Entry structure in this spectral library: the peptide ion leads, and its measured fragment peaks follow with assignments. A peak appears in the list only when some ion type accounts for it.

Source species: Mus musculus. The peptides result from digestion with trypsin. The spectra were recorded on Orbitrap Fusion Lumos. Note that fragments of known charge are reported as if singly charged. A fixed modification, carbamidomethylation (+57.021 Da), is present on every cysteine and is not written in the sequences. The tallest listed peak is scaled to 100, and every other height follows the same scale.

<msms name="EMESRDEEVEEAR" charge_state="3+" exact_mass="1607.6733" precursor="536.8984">
<moz>1348.595 504.240 988.364 1219.552 603.308 859.323 1330.586 375.198 246.155 1087.432 1201.540 233.095 732.350 243.079 740.320 730.283 486.234 488.208 566.763 175.118 1006.374 261.089</moz>
<rel_int>100.0 76.1 74.2 40.4 40.0 32.8 23.1 19.3 13.5 12.4 11.9 10.4 10.0 8.4 7.8 6.0 5.3 5.0 5.0 4.4 3.5 3.4</rel_int>
<annotation>"y11" "y4" "b8-H2O" "y10" "y5" "b7-H2O" "y11-H2O" "y3" "y2" "b9-H2O" "y10-H2O" "a2" "y6" "b2-H2O" "y12^2" "b6-H2O" "y4-H2O" "int ESRD" "y9^2" "y1" "b8" "b2"</annotation>
</msms>
Certainty: 99%